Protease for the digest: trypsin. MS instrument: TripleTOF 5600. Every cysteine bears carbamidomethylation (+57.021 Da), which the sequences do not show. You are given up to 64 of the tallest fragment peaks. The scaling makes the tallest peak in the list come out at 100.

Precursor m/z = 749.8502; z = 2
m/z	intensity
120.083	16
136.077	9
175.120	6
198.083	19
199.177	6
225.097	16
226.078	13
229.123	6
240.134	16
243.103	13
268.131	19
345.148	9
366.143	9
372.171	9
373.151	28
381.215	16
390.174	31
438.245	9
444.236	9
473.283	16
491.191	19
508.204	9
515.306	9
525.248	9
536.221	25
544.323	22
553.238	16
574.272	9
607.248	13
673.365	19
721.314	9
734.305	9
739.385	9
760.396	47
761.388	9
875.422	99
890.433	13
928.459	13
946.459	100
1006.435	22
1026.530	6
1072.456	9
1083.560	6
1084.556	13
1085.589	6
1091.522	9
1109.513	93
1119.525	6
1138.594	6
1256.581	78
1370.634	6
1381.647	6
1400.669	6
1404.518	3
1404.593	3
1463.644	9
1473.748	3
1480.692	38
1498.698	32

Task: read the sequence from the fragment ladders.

Charge 2+ and m/z 749.8502 put the neutral mass of the precursor at 1497.686 Da.

y ladder as read from the C-terminus, with water plus a proton (19.018) as the base:
y1 175.120: +156.102 = R
y ion 473.283: +298.163 = a gap that this step does not resolve
y ion 544.323: +71.040 = A
y ion 673.365: +129.042 = E
y ion 760.396: +87.031 = S
y ion 875.422: +115.026 = D
y ion 946.459: +71.037 = A
y ion 1109.513: +163.054 = Y
y ion 1256.581: +147.068 = F
y ion 1370.634: +114.053 = N
Mass difference, last y ion to MH+: 128.06 = Q

Start at 1.007 (a proton) and follow the b series from the N-terminus:
b ion 390.174: +389.167 = a gap that this step does not resolve
b ion 553.238: +163.064 = Y

From these steps alone: QNFYADSEA<gap 298.163>R.

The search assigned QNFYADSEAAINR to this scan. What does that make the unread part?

298.163 = AIN (calculated 298.164)
Peptide mass: 1497.685 Da (calculated).

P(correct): 0.99
Labelled peaks:
946.459	y(9)
875.422	y(8)
1109.513	y(10)
1256.581	y(11)
760.396	y(7)
1498.698	precursor
390.174	b(3)
373.151	b(3)-NH3
536.221	b(4)-NH3
544.323	y(5)
673.365	y(6)
120.083	imm(F)
225.097	b(2)-H2O
473.283	y(4)
553.238	b(4)
607.248	b(5)-NH3
928.459	y(9)-H2O
136.077	imm(Y)
372.171	b(3)-H2O
525.248	a(4)
1091.522	y(10)-H2O
175.120	y(1)
1370.634	y(12)